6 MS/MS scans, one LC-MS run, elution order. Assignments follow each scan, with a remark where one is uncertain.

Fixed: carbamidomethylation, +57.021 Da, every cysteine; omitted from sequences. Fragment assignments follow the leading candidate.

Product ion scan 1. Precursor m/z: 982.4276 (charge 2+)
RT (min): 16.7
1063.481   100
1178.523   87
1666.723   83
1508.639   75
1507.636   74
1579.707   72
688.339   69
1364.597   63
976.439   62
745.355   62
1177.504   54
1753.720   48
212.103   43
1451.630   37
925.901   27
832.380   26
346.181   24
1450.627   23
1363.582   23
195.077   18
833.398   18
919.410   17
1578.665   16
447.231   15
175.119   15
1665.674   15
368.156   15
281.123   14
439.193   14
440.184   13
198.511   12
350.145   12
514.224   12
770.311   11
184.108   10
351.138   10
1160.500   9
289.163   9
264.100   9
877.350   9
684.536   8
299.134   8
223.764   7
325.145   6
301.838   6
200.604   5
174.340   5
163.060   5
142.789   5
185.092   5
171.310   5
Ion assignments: no ion series assigned
Likeliest peptide: no reliable match

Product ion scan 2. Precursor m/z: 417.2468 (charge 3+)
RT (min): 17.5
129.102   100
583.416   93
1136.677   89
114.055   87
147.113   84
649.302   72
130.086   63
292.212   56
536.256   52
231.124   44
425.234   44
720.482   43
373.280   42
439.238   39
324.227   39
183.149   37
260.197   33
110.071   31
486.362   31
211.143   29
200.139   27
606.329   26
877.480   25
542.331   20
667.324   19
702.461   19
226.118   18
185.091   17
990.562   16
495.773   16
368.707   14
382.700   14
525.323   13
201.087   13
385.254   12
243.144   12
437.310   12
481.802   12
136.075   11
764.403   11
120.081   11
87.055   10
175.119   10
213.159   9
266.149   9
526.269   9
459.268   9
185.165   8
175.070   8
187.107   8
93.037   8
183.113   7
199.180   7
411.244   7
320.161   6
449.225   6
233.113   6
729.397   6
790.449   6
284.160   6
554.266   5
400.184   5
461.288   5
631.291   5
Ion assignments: no ion series assigned
Likeliest peptide: no peptide assigned

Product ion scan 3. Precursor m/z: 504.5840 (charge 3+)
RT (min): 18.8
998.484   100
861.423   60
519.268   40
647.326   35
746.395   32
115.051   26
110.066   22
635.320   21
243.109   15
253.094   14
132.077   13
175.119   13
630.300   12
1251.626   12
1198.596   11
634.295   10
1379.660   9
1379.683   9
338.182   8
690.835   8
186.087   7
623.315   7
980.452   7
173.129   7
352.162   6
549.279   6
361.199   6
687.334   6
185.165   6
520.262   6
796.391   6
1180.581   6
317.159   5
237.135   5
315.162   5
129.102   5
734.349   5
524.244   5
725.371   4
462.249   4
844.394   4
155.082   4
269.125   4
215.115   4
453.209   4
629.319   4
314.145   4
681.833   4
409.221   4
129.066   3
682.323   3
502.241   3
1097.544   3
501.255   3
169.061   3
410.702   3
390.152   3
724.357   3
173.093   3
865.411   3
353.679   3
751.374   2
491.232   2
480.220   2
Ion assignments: no ion series assigned
Likeliest peptide: no reliable match

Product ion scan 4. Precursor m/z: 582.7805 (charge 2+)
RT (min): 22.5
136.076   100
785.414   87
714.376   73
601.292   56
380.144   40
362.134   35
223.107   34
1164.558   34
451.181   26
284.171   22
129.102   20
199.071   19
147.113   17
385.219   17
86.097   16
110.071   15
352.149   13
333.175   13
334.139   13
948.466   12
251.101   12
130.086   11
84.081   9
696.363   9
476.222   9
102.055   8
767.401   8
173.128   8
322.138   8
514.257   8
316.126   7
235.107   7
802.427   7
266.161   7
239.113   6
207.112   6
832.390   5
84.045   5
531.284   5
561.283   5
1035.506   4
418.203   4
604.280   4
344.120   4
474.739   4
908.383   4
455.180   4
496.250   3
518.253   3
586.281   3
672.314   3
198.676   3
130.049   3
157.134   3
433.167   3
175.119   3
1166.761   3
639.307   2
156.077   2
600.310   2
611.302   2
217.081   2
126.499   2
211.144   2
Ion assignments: no ion series assigned
Likeliest peptide: unassigned

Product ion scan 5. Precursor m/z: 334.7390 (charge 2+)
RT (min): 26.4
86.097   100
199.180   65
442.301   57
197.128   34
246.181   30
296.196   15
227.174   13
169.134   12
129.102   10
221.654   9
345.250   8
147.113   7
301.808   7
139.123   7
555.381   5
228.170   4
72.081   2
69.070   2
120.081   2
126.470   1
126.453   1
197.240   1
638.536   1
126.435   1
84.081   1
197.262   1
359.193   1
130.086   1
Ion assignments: no ion series assigned
Likeliest peptide: no reliable match

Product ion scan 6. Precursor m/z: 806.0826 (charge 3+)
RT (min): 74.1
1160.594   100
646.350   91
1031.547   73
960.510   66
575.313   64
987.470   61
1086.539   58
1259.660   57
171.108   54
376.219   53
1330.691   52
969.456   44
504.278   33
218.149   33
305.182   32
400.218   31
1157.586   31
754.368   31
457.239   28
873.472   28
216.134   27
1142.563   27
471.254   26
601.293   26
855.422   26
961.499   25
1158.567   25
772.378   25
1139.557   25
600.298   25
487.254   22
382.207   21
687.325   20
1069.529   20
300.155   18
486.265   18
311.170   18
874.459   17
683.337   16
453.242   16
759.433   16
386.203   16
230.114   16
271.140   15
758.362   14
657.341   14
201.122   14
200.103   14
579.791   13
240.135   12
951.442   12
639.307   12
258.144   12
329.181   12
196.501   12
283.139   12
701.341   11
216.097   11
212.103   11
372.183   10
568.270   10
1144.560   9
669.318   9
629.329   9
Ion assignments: no ion series assigned
Likeliest peptide: unknown

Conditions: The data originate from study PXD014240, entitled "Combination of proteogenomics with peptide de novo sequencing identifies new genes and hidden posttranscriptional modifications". The biological source of the sample is Sordaria macrospora. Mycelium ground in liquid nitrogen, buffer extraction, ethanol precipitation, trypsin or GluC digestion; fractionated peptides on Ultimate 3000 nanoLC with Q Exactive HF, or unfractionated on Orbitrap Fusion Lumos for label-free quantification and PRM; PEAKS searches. Sample conditions: strain: R19027 (wild type); genotype: wild type; genome: PRJNA391581; material: mycelium; time: 7 days; medium: BMM liquid medium; method: trypsin digestion, pH 8. Digestion protease: trypsin.